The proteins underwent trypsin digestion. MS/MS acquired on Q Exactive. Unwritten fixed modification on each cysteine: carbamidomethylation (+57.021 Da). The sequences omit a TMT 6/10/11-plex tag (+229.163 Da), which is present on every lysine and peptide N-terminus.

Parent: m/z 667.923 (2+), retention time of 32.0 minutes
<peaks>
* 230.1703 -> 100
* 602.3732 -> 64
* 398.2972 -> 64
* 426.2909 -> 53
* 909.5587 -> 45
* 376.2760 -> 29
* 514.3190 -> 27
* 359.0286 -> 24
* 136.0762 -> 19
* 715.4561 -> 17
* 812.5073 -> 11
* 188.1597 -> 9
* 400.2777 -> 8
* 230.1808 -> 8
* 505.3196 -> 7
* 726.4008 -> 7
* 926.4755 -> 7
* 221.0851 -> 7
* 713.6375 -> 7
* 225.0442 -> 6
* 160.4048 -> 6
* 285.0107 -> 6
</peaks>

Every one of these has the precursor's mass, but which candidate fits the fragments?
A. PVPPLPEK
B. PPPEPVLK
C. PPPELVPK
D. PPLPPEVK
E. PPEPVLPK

Answer: A

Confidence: 0.99
Fragment ions:
tag ion	230.1703
y(1)	376.2760
a(2)	398.2972
b(2)	426.2909
y(2)	505.3196
y(3)	602.3732
y(4)	715.4561
y(5)	812.5073
y(6)	909.5587